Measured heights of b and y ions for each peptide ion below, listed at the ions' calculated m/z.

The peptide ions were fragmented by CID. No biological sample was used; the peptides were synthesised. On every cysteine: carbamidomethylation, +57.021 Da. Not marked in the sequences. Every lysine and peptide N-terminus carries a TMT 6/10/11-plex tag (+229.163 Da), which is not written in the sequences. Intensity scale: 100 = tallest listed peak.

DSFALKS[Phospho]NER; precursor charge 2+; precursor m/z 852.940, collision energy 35
304.162	6	y2
345.197	88	b1
418.204	28	y3
432.229	14	b2
471.734	4	y5^2
528.276	1	y6^2
560.842	8	b6^2
563.795	7	y7^2
579.298	15	b3
585.203	21	y4
637.329	3	y8^2
644.341	2	b7^2
650.335	46	b4
680.845	100	y9^2
701.363	6	b8^2
763.419	18	b5
765.884	22	b9^2
942.461	7	y5
1055.545	12	y6
1120.677	35	b6
1126.582	7	y7
1273.650	13	y8
1287.675	3	b7
1360.682	66	y9
1401.718	3	b8
1530.760	30	b9

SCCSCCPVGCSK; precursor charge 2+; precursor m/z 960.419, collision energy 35
317.202	3	b1
376.276	12	y1
463.308	17	y2
477.233	9	b2
518.759	2	y7^2
623.338	12	y3
637.264	14	b3
680.360	89	y4
724.296	12	b4
779.428	8	y5
876.481	100	y6
884.326	22	b5
1036.512	31	y7
1044.357	38	b6
1141.410	6	b7
1196.542	16	y8
1240.478	44	b8
1283.574	15	y9
1297.500	10	b9
1443.605	10	y10
1457.530	12	b10
1544.562	8	b11
1603.636	7	y11

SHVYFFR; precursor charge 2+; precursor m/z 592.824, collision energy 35
175.119	27	y1
316.663	2	y4^2
317.202	28	b1
322.187	13	y2
358.700	71	b4^2
366.197	1	y5^2
432.234	71	b5^2
434.727	32	y6^2
454.261	73	b2
469.256	23	y3
505.768	25	b6^2
553.330	100	b3
632.319	57	y4
716.393	95	b4
731.388	45	y5
863.461	84	b5
868.446	71	y6
1010.530	70	b6

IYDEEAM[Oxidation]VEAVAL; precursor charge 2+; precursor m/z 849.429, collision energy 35
502.287	1	y5
621.345	2	b3
748.391	100	y7
750.387	4	b4
819.428	6	y8
879.430	1	b5
950.467	2	b6
1097.502	5	b7
1196.571	3	b8
1325.613	1	b9
1355.604	1	y12
1396.650	2	b10